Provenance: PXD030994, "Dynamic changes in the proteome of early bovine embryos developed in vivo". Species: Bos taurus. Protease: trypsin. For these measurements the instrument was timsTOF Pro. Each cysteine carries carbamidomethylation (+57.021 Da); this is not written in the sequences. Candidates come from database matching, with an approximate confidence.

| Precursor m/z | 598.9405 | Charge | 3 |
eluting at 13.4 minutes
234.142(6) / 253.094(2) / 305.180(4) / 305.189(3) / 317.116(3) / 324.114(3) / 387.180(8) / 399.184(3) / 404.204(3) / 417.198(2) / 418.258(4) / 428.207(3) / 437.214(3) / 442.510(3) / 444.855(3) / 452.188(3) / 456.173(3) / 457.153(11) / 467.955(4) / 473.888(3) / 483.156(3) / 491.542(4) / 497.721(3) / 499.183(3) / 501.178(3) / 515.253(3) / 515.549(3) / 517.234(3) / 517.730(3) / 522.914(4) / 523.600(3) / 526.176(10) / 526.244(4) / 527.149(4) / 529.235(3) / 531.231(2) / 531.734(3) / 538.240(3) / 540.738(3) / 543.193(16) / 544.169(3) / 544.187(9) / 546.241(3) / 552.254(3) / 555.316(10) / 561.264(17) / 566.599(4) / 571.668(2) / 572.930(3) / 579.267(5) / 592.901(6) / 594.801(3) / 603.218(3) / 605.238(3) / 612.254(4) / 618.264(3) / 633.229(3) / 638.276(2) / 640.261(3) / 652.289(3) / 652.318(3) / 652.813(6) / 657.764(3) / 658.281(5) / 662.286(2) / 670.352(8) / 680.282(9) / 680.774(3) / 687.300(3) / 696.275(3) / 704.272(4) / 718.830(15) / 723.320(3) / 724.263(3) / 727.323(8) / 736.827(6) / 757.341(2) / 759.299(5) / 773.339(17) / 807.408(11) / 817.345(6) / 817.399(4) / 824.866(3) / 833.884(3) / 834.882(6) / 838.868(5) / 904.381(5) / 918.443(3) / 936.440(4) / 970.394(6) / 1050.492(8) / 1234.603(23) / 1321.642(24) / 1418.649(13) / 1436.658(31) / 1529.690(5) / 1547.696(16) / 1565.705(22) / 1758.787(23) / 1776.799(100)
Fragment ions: 234.142 = y2; 305.180 = y3; 387.180 = DSLA internal; 404.204 = y7++; 418.258 = y4; 428.207 = LANE internal; 456.173 = b4-H2O; 457.153 = b4-NH3; 517.234 = y9-NH3++; 517.730 = y9-NH3++ M+1; 543.193 = b5-H2O; 544.187 = b5-NH3; 552.254 = y10-H2O++; 555.316 = y5; 561.264 = y10++; 612.254 = b11-NH3++; 652.318 = y12-H2O++; 652.813 = y12-NH3++; 670.352 = y6; 680.282 = b12-H2O++; 680.774 = b12-NH3++; 718.830 = y13++; 727.323 = b7-H2O; 736.827 = b13-H2O++; 807.408 = y7; 824.866 = b15++; 833.884 = y15++; 918.443 = y8-H2O; 936.440 = y8; 970.394 = b9-H2O; 1050.492 = y9; 1234.603 = y11; 1321.642 = y12; 1418.649 = y13-H2O; 1436.658 = y13; 1547.696 = y14-H2O; 1565.705 = y14
Candidate: QTEDSLANEHDHLASK, probability 99%
Modified residues: none
Monoisotopic mass: 1793.8180 Da
Matched intensity: 49%
Bonds covered: 15 of 15
Species: Bos taurus